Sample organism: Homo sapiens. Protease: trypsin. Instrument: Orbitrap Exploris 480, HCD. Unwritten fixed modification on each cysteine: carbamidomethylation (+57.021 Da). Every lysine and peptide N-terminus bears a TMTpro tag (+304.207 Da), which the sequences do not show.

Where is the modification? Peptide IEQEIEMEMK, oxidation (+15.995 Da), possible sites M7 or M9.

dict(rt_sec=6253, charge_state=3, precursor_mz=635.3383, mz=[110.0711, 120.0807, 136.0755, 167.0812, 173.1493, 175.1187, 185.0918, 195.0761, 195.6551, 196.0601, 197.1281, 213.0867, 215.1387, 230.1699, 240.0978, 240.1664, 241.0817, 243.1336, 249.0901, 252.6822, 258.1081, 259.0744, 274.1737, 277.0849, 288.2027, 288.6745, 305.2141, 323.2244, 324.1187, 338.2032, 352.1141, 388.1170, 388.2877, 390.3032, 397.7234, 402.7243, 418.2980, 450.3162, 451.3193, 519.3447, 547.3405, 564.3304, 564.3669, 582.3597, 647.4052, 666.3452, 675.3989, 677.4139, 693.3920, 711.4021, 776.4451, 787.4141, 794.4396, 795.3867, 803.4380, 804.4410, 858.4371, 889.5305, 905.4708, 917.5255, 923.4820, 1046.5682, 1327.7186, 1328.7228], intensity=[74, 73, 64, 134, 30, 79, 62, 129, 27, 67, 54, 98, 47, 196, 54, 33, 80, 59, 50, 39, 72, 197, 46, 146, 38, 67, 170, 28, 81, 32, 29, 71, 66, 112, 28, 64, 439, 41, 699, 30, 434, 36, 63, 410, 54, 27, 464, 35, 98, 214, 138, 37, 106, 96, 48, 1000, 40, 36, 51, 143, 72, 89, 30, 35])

M7 carries the modification: IEQEIEM[Oxidation]EMK. Take y2 at 582.3597 and y3 at 711.4021: this evidence fits M7 and not M9.

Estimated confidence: 0.99
Fragment ions: 451.3193 is y1 | 582.3597 is y2 | 711.4021 is y3 | 858.4371 is y4 | 418.2980 is b1 | 547.3405 is b2 | 675.3989 is b3 | 804.4410 is b4 | 917.5255 is b5 | 1046.5682 is b6 | 693.3920 is y3-H2O | 794.4396 is y4-CH4SO | 923.4820 is y5-CH4SO | 787.4141 is b4-NH3 | 390.3032 is a1 | 519.3447 is a2 | 647.4052 is a3 | 776.4451 is a4 | 889.5305 is a5 | 215.1387 is int EI-CO | 240.0978 is int EQ-H2O | 243.1336 is int EI | 249.0901 is int EM[Oxidation]-CO | 258.1081 is int EQ | 259.0744 is int EM[Oxidation]-H2O | 277.0849 is int EM[Oxidation] | 305.2141 is tag ion